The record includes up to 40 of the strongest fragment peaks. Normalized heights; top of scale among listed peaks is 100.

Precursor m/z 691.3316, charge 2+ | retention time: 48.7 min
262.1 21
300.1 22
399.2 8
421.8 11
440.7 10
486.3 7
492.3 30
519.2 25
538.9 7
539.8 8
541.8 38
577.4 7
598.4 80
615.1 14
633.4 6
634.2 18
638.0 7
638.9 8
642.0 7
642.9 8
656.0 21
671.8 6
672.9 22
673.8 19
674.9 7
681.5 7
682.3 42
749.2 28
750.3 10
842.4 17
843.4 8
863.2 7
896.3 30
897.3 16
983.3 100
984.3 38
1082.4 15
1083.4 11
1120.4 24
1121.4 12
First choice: ADIVSFDDKESR
Confidence: 99%
Alternatives: -
Mods: none
Mass error: -2.5 ppm
Backbone bonds with an ion: 9 of 11
Order not fixed by the main ion series: K9-E10, S11-R12
Annotated peaks: [(262.1, "y(2)"), (519.2, "y(4)"), (634.2, "y(5)"), (749.2, "y(6)"), (896.3, "y(7)"), (983.3, "y(8)"), (492.3, "y(8) 2+"), (1082.4, "y(9)"), (541.8, "y(9) 2+"), (598.4, "y(10) 2+"), (656.0, "y(11) 2+"), (300.1, "b(3)"), (399.2, "b(4)"), (486.3, "b(5)"), (633.4, "b(6)"), (863.2, "b(8)"), (1120.4, "b(10)"), (682.3, "precursor-H2O 2+"), (750.3, "y(6) isotope"), (897.3, "y(7) isotope"), (984.3, "y(8) isotope"), (1083.4, "y(9) isotope"), (1121.4, "b(10) isotope")]

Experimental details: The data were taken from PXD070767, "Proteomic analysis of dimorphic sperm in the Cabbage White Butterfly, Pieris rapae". In terms of species, the sample is from Pieris rapae rapae. Sample conditions: health: wild-caught adult male. Peptides were generated by digestion with trypsin. Instrument used: Orbitrap Fusion Lumos. Fragmentation used: CID. Fragment tolerance: 0.5 m/z.